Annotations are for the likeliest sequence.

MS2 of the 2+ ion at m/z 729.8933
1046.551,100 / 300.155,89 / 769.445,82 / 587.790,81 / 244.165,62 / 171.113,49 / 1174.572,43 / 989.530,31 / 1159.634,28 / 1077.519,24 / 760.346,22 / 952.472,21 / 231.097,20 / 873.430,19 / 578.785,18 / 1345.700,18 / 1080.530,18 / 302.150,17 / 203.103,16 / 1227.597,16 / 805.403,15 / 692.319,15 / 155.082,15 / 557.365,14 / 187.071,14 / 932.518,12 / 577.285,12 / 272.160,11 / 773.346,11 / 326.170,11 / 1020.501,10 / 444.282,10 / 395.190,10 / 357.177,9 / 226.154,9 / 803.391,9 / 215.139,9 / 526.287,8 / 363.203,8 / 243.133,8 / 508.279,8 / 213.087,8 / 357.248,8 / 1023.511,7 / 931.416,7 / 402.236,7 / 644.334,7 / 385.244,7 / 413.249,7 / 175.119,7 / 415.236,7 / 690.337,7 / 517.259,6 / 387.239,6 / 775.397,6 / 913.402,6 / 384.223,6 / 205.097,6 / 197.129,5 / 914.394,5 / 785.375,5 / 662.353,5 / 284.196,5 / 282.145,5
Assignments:
y10	1046.551
b3	300.155
y7	769.445
y2	244.165
b2	171.113
y9	989.530
y11	1159.634
y13	1345.700
y5	557.365
int(GE)	187.071
a3	272.160
int(PDL)	326.170
y4	444.282
int(GELG)	357.177
y2-H2O	226.154
int(EL-CO)	215.139
int(PDLSL)	526.287
int(EL)	243.133
int(PD)	213.087
y3	357.248
b3-H2O	282.145
Candidate: IGELGGYPDLSLPK (almost certain, 99%)
Mods: none
Molecular formula: C67H107N15O21
Calculated mass: 1457.7766 Da
Backbone bonds with an ion: 10 of 13
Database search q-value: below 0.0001
Protein: Ferritin/DPS domain-containing protein (aq_331, O66666)
Protein positions: 205-218
Precursor neutral mass: 1457.772 Da
Residues the ladder does not order: G6-Y7, P8-D9, P13-K14

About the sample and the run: organism=Aquifex aeolicus. Enzyme used for proteolysis: trypsin. Fragmentation was carried out by HCD, with Q Exactive as the instrument.